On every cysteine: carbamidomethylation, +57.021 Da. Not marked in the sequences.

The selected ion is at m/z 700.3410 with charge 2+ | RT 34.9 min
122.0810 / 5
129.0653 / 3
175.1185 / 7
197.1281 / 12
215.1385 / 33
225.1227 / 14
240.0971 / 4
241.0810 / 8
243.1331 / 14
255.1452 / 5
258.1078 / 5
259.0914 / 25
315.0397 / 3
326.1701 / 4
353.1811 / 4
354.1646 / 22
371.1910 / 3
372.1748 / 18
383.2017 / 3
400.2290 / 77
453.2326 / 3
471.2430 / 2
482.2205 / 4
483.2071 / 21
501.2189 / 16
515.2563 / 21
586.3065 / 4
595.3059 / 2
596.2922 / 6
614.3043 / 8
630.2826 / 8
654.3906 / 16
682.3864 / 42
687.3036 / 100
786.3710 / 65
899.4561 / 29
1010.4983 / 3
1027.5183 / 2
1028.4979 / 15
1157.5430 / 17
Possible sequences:
#1 EIEQ(deam)LVGDDPQR (very strong, 99%)
Modified residues: deamidation on Q4
Chemical formula: C58H94N16O24
Calculated monoisotopic mass: 1398.6627 Da
Bonds covered: 9 of 11
Organism: Homo sapiens
Stretches of unproven order: E1-I2, P10-Q11
Labelled peaks: y1 = 175.12, a2 = 215.14, b2-H2O = 225.12, int EQ(deam)-H2O = 241.08, b2 = 243.13, int EQ(deam) = 259.09, b3-H2O = 354.16, b3 = 372.17, y3-NH3 = 383.20, y3 = 400.23, int EQ(deam)LV = 471.24, b4-H2O = 483.21, b4 = 501.22, y4 = 515.26, a5 = 586.31, b5-H2O = 596.29, b5 = 614.30, y5 = 630.28, y6 = 687.30, y7 = 786.37, y8 = 899.46, y9 = 1028.50, y10 = 1157.54

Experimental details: This sample is of Homo sapiens origin. The peptides come from proteins digested with trypsin. Ions fragmented via HCD.